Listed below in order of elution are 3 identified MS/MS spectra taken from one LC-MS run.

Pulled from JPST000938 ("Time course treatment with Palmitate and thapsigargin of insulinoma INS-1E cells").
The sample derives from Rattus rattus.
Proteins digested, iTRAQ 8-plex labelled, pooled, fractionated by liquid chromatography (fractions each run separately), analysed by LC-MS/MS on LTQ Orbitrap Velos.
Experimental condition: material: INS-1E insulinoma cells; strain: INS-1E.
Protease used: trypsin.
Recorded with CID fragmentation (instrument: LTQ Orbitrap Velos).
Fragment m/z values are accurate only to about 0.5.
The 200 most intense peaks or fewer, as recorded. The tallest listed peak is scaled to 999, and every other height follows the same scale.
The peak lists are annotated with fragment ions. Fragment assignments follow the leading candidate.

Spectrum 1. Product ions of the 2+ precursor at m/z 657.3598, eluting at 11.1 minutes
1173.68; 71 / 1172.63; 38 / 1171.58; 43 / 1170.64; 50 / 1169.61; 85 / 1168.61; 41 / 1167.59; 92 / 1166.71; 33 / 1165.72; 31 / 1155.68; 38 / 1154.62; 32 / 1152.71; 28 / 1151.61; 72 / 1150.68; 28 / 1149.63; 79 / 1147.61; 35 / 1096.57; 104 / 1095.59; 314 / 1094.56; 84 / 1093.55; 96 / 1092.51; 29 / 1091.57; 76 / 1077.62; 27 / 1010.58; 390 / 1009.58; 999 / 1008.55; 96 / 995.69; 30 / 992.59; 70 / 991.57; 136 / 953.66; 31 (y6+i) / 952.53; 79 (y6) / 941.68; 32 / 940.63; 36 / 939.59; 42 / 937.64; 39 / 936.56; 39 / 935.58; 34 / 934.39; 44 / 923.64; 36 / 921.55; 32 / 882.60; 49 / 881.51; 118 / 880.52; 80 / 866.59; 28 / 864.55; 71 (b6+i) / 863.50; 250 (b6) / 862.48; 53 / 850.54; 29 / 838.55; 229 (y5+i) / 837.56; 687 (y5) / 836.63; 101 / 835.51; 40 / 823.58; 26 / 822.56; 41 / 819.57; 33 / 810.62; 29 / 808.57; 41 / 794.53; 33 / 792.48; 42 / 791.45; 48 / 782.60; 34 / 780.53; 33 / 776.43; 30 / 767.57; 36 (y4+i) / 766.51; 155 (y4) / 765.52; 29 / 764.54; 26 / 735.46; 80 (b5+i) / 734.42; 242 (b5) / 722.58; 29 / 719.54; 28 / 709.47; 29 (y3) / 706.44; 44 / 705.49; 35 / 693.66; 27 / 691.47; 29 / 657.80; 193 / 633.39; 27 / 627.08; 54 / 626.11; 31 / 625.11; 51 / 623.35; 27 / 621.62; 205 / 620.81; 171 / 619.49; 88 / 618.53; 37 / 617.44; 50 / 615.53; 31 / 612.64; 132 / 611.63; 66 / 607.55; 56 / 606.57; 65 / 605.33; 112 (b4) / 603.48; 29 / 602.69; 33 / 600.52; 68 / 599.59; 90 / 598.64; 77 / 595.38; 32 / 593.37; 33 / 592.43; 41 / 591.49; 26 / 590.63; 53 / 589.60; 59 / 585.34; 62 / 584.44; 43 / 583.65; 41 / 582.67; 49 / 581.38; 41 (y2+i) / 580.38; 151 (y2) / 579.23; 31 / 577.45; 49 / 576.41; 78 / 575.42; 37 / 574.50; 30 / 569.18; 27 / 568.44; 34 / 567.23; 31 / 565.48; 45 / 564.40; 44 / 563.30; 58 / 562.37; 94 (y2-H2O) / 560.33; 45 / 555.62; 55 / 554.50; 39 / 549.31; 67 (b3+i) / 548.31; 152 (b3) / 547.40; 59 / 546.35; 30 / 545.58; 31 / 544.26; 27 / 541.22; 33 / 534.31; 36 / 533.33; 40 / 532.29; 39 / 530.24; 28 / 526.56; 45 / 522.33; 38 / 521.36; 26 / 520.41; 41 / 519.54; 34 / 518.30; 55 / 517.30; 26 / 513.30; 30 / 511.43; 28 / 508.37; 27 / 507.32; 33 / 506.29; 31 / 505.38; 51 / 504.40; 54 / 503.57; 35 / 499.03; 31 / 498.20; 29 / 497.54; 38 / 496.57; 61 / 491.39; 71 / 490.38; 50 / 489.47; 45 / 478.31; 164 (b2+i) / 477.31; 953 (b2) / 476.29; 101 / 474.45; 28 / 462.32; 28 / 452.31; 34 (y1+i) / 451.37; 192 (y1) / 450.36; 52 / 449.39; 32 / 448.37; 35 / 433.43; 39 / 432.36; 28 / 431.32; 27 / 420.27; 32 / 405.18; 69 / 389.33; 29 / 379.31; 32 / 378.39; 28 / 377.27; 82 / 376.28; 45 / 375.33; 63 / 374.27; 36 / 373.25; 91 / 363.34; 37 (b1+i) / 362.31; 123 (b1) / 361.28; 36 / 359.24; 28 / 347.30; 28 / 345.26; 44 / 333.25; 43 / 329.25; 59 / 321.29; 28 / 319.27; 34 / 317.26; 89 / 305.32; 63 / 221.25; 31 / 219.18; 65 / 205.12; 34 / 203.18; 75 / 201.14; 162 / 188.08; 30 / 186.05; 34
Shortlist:
- [iTRAQ8plex]-GDAGEEK[iTRAQ8plex] - near certain
Precursor error: -2.6 ppm
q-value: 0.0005

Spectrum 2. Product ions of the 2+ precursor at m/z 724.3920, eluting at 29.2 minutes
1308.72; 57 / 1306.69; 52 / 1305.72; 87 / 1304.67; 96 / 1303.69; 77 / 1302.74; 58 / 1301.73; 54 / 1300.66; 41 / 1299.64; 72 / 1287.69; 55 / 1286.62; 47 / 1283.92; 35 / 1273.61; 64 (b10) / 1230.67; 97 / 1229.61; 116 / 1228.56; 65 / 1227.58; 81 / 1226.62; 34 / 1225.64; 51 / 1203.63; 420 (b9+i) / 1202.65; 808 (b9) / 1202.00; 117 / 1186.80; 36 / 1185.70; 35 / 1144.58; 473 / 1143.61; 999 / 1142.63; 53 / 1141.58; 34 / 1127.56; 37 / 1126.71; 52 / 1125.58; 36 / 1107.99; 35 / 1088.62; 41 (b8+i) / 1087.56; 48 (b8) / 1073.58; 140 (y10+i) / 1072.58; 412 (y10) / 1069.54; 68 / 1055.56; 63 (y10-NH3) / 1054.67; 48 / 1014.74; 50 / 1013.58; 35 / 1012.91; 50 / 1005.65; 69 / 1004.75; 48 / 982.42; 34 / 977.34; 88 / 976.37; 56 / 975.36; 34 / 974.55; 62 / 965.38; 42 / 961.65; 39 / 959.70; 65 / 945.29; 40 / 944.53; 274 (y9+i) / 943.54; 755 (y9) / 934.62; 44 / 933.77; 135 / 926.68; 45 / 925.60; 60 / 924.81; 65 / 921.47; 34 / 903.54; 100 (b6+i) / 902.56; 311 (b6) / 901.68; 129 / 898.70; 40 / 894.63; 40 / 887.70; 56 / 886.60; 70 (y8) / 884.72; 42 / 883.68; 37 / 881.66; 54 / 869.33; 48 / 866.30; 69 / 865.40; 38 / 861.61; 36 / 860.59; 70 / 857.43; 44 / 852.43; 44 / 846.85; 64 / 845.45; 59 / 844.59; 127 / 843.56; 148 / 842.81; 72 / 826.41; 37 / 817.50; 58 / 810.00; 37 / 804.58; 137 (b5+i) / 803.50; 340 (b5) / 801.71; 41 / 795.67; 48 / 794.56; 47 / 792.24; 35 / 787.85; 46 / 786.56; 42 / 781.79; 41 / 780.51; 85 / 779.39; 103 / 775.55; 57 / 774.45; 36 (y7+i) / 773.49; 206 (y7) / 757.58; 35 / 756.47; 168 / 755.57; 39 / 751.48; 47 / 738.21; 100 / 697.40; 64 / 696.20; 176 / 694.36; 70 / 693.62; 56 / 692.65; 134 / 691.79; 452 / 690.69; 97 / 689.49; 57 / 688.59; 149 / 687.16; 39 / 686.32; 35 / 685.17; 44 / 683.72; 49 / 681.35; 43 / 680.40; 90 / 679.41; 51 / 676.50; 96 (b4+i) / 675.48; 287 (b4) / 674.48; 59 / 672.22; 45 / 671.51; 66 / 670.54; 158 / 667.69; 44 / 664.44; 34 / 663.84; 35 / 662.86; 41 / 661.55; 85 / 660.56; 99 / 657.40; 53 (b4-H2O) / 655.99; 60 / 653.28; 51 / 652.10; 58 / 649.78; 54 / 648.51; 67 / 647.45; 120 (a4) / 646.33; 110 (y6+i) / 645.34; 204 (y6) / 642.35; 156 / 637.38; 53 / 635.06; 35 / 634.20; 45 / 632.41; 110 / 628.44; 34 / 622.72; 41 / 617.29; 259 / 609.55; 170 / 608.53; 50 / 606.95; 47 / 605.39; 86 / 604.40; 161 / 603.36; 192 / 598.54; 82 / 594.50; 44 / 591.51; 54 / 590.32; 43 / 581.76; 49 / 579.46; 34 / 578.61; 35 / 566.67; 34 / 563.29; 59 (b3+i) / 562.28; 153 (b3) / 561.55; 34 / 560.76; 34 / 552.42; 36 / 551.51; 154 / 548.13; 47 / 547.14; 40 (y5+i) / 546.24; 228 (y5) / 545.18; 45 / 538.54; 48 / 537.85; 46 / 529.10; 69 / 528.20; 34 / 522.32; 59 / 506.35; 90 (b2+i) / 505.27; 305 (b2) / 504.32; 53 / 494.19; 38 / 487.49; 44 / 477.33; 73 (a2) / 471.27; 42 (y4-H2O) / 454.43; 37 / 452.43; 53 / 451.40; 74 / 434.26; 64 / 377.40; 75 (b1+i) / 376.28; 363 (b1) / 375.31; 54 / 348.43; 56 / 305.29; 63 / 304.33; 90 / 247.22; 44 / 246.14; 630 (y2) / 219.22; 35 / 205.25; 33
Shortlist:
- [iTRAQ8plex]-AEGLQVGQDAR - near certain
Precursor error: -2.7 ppm
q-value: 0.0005

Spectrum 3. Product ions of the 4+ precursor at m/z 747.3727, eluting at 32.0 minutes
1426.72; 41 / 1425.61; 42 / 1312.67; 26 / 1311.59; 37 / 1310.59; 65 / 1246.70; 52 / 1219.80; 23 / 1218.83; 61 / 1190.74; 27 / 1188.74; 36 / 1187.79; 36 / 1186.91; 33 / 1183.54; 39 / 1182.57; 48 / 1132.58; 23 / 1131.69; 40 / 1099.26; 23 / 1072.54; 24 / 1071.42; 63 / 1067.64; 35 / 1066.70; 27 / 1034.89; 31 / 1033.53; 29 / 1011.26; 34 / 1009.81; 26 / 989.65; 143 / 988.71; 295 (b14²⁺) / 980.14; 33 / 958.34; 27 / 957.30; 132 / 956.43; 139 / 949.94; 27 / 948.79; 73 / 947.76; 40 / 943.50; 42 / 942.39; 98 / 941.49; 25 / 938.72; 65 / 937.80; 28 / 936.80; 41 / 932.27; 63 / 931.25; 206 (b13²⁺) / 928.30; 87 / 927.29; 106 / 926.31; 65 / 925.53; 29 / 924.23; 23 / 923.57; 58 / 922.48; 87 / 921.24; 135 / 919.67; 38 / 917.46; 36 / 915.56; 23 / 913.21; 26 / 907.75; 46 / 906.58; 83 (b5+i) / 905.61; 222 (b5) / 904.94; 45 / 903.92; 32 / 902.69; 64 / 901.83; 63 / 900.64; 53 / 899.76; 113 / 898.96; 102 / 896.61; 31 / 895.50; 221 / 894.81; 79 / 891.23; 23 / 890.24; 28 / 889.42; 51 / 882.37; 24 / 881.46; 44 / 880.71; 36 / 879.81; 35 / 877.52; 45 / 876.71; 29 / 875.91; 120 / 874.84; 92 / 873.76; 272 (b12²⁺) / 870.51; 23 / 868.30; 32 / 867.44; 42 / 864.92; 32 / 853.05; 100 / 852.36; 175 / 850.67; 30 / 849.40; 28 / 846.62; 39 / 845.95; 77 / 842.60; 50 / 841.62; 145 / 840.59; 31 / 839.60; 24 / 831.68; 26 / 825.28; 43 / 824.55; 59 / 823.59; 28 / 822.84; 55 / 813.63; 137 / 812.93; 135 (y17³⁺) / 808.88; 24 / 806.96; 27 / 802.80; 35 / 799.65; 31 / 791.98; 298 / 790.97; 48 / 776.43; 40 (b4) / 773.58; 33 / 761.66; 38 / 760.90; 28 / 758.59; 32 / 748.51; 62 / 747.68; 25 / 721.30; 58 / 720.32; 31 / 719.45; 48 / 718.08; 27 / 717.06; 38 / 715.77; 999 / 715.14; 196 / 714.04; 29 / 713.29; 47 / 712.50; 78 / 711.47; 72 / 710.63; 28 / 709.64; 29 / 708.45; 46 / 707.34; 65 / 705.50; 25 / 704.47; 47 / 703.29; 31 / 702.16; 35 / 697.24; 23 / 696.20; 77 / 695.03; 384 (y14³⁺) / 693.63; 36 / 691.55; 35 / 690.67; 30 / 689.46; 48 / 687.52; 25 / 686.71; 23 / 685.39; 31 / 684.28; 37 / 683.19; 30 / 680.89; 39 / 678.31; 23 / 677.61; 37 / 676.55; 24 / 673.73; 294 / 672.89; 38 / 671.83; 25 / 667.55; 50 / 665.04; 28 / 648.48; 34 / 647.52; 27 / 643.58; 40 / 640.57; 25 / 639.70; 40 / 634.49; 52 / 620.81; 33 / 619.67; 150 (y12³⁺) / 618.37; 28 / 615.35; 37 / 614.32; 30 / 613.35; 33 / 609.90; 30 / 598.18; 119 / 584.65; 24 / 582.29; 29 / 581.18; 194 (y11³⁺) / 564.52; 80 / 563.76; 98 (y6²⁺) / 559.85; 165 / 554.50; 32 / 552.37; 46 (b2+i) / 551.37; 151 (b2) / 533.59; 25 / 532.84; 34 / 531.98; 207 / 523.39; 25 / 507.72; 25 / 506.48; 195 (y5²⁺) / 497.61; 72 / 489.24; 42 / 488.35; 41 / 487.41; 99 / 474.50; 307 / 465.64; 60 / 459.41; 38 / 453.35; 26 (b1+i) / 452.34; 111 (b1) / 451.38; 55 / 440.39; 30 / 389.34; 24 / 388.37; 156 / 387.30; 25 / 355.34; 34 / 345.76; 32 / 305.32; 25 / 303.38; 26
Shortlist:
- [iTRAQ8plex]-M[Oxidation]VPQEPEDRLETDDQEM[Oxidation]K[iTRAQ8plex]R - very likely
Precursor error: -0.5 ppm
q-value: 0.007